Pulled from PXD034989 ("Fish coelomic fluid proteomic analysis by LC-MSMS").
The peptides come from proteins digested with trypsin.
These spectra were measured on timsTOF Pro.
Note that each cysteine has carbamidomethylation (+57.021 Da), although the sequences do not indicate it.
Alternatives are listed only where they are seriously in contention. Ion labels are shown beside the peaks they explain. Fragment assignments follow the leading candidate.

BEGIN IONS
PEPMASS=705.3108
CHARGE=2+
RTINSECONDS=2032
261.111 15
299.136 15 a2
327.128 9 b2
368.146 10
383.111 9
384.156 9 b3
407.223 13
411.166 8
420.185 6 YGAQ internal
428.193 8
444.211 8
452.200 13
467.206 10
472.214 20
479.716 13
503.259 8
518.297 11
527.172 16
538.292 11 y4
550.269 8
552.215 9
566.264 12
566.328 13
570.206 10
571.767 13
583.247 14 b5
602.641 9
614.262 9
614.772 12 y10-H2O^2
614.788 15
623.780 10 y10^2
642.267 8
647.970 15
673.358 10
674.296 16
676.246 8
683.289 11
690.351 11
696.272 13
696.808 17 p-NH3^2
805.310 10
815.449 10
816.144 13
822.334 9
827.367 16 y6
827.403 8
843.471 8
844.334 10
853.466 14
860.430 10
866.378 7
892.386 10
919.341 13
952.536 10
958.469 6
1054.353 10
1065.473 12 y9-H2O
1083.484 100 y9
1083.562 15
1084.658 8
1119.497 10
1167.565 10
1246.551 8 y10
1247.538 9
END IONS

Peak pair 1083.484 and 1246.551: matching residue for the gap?
Peak-to-peak difference 163.067; matches tyrosine (Y), residue mass 163.063.

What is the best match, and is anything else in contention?
1. YYGAQCELYSR (prob. 98%)

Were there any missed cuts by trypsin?
No missed cleavages.

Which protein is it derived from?
Mucin-5AC-like (LOC113055647, A0A6P6KZZ5, Carassius auratus), residues 752 to 762; the same sequence is also encoded elsewhere (other genes: 2).

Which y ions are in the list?
y4, y6, y9 and y10.